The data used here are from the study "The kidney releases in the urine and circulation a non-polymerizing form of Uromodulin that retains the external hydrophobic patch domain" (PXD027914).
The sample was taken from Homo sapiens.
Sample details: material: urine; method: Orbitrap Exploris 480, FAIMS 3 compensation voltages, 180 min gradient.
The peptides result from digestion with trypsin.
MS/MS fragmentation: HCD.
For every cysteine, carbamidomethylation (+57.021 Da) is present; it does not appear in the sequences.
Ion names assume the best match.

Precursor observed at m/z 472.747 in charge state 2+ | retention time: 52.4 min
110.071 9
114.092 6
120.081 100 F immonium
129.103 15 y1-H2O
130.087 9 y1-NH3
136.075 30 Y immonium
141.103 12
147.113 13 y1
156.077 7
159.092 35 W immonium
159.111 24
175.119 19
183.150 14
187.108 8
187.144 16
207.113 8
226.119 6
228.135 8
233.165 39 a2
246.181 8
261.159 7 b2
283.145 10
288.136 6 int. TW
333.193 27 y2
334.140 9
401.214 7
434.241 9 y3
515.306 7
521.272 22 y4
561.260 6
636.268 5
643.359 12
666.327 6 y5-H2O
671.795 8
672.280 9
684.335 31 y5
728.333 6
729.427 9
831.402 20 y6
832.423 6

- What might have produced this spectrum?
  IFYSTWK
Match confidence: 99%

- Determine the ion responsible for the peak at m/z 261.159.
  m/z 261.159 is identified as b2, representing the first 2 residues (IF), charge 1+.